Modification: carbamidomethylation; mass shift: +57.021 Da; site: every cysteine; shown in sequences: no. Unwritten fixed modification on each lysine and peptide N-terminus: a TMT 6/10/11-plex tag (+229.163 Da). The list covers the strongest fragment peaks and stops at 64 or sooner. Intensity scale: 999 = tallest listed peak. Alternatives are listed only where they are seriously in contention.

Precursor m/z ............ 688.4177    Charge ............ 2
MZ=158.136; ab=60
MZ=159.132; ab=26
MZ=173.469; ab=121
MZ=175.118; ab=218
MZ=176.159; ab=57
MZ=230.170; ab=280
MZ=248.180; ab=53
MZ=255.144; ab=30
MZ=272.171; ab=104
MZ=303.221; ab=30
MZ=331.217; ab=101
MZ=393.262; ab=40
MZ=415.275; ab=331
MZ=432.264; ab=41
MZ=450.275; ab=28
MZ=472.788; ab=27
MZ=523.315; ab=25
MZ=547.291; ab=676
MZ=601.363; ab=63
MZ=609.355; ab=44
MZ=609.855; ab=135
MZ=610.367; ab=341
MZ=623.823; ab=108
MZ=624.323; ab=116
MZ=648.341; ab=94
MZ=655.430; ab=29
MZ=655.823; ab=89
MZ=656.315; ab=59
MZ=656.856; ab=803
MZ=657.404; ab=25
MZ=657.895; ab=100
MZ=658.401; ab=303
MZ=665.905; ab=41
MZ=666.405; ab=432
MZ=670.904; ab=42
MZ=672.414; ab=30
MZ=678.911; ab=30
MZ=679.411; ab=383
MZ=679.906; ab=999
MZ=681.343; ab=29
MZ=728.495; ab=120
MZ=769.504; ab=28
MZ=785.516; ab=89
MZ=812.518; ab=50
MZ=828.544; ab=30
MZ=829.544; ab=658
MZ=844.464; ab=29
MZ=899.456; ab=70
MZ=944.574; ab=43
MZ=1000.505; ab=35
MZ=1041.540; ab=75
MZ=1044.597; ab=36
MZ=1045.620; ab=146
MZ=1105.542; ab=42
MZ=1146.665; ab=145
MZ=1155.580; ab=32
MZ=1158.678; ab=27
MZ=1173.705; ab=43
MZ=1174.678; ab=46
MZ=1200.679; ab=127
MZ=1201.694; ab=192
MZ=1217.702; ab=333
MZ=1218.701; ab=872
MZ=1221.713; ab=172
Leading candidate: TTDTPVKR [confident, 99%]
Modified residues: only the fixed ones; Molecular formula: C54[13C]8H108N14[15N]2O18; Matched intensity: 44%; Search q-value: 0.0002; Source protein: Uncharacterized protein (CTHT_0060070, G0SEX8); Position in protein: 273-280; Residues whose order the peaks leave open: P5-V6
Peak labels: 175.118 y1, 230.170 intact tag, 303.221 a1, 331.217 b1, 415.275 y5^2+, 432.264 b2, 472.788 y6^2+, 523.315 y7^2+, 547.291 b3, 601.363 b7^2+, 648.341 b4, 655.430 internal TPVK, 679.411 precursor-H2O^2+, 679.906 precursor-NH3^2+, 728.495 y4, 812.518 y5-NH3, 829.544 y5, 844.464 b6, 944.574 y6, 1045.620 y7

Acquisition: The origin of the sample is Thermochaetoides thermophila. Recorded for this sample: strain: CGMCC 3.17990; material: mycelium; medium: CCM medium; time: 3 days growth; temperature: 30, 50 and 55 °C mixed in one TMT set; fraction: 9. Proteolysis was carried out with trypsin. Instrument and fragmentation method: Q Exactive Plus, HCD.